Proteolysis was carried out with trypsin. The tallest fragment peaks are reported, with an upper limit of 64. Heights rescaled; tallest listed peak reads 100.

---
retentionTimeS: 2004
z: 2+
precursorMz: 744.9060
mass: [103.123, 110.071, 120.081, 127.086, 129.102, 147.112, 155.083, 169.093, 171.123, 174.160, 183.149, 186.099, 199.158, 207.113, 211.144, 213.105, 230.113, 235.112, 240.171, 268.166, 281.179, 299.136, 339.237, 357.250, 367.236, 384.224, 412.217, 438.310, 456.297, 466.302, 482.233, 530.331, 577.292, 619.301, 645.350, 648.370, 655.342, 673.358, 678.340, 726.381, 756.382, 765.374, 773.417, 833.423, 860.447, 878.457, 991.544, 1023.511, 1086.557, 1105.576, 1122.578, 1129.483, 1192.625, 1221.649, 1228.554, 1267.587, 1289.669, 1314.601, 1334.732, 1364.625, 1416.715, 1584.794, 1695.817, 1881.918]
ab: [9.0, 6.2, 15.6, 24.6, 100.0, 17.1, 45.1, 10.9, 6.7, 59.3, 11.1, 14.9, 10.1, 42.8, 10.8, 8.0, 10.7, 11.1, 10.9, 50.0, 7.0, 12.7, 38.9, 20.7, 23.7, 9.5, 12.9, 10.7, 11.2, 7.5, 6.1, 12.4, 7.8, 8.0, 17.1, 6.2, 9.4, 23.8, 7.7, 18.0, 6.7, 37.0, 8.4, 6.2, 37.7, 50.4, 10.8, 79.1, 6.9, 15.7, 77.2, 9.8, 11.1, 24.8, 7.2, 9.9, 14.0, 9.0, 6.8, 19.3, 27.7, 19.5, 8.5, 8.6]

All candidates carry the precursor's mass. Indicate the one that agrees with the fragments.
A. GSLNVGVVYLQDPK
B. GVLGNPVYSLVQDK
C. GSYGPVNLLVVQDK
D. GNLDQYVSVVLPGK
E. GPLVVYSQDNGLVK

E. For the b and y ions, the match counts are 1 for A, 1 for B, 1 for C, 1 for D and 12 for E.

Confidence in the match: almost certain, 99%
Labelled peaks: 127.09 [a(2)+], 129.10 [y(1)-H2O+], 147.11 [y(1)+], 155.08 [b(2)+], 240.17 [a(3)+], 268.17 [b(3)+], 339.24 [a(4)+], 367.24 [b(4)+], 384.22 [internal NGLV], 438.31 [a(5)+], 466.30 [b(5)+], 530.33 [y(5)+], 756.38 [y(7)-NH3+], 773.42 [y(7)+], 860.45 [y(8)+], 1023.51 [y(9)+], 1122.58 [y(10)+], 1221.65 [y(11)+], 1334.73 [y(12)+]